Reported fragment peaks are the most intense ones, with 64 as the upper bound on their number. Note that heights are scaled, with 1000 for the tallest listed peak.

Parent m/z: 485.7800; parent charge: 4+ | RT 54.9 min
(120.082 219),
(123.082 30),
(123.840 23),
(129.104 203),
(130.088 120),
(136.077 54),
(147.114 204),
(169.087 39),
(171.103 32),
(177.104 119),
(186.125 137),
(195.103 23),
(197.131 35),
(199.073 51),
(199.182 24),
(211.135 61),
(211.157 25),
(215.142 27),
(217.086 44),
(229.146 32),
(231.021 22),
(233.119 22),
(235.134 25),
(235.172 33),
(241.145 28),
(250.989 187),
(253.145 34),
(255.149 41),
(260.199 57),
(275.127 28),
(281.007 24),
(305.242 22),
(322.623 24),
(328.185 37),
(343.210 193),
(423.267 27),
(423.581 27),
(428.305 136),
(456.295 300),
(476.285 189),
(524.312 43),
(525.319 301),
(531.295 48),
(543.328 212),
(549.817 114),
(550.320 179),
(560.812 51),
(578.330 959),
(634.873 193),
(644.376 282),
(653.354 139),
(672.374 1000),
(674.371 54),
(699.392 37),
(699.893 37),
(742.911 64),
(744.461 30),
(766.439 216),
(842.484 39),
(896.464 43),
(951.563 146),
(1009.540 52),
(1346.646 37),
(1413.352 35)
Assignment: RVSLSEIGFGKLETYIK - 0.99
PTMs: none
Calculated mass: 1939.0779 Da
Precursor mass error: +6.7 ppm
Intensity explained: 79%
Neutral mass: 1939.091 Da
What each peak is: {"120.082": "imm(F)", "129.104": "y1-H2O", "130.088": "y1-NH3", "136.077": "imm(Y)", "147.114": "y1", "186.125": "internal GK", "199.073": "internal SE-H2O", "217.086": "internal SE", "260.199": "y2", "343.210": "b3", "423.267": "y3", "423.581": "y11+++", "428.305": "a4", "456.295": "b4", "476.285": "y8++", "524.312": "y4", "525.319": "b5-H2O", "543.328": "b5", "549.817": "y9++", "578.330": "y10++", "634.873": "y11++", "644.376": "b12++", "653.354": "y5", "672.374": "b6", "699.392": "y12++", "699.893": "b13-H2O++", "742.911": "y13++", "766.439": "y6", "842.484": "b8", "951.563": "y8"}

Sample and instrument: The biological source of the sample is Homo sapiens. Proteins were proteolysed with trypsin. Fragmentation technique: HCD.